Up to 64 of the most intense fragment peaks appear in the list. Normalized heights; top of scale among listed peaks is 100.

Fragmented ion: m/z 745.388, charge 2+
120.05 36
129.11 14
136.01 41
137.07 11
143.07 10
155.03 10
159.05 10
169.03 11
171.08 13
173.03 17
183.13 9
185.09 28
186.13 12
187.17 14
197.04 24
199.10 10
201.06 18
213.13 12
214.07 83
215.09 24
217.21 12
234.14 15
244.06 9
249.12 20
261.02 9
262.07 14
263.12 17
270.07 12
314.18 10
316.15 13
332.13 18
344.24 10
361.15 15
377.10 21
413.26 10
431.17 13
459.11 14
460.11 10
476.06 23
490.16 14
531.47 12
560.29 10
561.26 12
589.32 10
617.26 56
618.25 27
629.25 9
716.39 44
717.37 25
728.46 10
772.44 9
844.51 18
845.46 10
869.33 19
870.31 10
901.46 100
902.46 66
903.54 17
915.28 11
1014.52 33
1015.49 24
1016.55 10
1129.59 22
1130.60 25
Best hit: VNFDLGQVGEVFR[+10.0083] [very high, 99%]
Cleavages seen: 11 of 12
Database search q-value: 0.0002
Measured neutral mass: 1488.761 Da
Residues the ladder does not order: V1-N2
Peaks accounted for: 120.05 imm. F, 185.09 y1, 197.04 b2-NH3, 214.07 b2, 314.18 y2-H2O, 332.13 y2, 361.15 b3, 413.26 y3-H2O, 431.17 y3, 459.11 b4-NH3, 476.06 b4, 560.29 y4, 561.26 a5, 589.32 b5, 617.26 y5, 618.25 y5 M+1, 629.25 b6-NH3, 716.39 y6, 717.37 y6 M+1, 844.51 y7, 845.46 y7 M+1, 901.46 y8, 902.46 y8 M+1, 1014.52 y9, 1015.49 y9 M+1, 1129.59 y10

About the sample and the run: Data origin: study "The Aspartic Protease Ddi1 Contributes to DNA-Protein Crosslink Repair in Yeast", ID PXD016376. Biological source: Saccharomyces cerevisiae. Proteolysis: trypsin. Run on Orbitrap Fusion, fragmented with HCD. Fragments were measured at unit resolution, so match them within 0.5 m/z.